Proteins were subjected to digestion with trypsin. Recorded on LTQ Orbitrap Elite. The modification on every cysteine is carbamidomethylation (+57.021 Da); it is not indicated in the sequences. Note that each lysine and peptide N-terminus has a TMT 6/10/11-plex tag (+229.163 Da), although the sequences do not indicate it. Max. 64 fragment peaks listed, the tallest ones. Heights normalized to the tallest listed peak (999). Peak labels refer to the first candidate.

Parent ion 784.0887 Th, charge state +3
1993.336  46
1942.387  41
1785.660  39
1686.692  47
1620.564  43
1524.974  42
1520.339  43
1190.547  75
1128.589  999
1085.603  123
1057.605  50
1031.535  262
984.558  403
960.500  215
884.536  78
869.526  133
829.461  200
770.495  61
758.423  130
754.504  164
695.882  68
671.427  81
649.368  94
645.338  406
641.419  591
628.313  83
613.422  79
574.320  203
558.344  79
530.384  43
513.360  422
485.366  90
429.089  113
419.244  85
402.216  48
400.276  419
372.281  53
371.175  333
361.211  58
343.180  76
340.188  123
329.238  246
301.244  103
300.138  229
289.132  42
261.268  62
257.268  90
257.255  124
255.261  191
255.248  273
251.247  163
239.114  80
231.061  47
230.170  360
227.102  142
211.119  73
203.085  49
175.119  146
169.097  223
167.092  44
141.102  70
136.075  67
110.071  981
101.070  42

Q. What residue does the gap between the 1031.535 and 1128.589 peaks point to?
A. Gap 97.054: proline (P), residue mass 97.053.

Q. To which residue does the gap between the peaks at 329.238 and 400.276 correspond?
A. The gap equals 71.038 and corresponds to alanine (A), which has a residue mass of 71.037.

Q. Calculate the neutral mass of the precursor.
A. 2349.244 Da. Working: subtract the proton mass 1.00728 from the m/z, then multiply by 3.

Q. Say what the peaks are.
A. 101.07 immonium Q, 110.07 immonium H, 141.10 int(PA-CO), 169.10 int(PA), 175.12 y1, 203.09 int(AM), 211.12 int(TH-CO), 227.10 int(PE), 230.17 cleaved tag, 231.06 int(N[Deamidated]D), 239.11 int(TH), 289.13 y2-NH3, 300.14 int(PAM), 301.24 a1, 329.24 b1, 340.19 int(IPE), 371.18 int(PAMA), 372.28 a2, 400.28 b2, 402.22 y3-NH3, 419.24 y3, 485.37 a3, 513.36 b3, 613.42 a4, 628.31 y5-NH3, 641.42 b4, 645.34 y5, 695.88 b11^2, 754.50 b5, 758.42 y6, 829.46 y7, 869.53 b6, 960.50 y8, 984.56 b7, 1031.54 y9, 1057.61 a8, 1085.60 b8, 1128.59 y10

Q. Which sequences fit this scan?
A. VAIQLN[Deamidated]DTHPAMAIPELMR
Confidence in the match: 0.99

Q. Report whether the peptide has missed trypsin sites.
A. None were missed.

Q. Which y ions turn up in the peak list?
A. y1, y3, y5, y6, y7, y8, y9 and y10.

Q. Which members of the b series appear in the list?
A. b1, b2, b3, b4, b5, b6, b7, b8 and b11.

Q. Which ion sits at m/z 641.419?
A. It is b4 at m/z 641.419: the first 4 residues (VAIQ), charge 1+.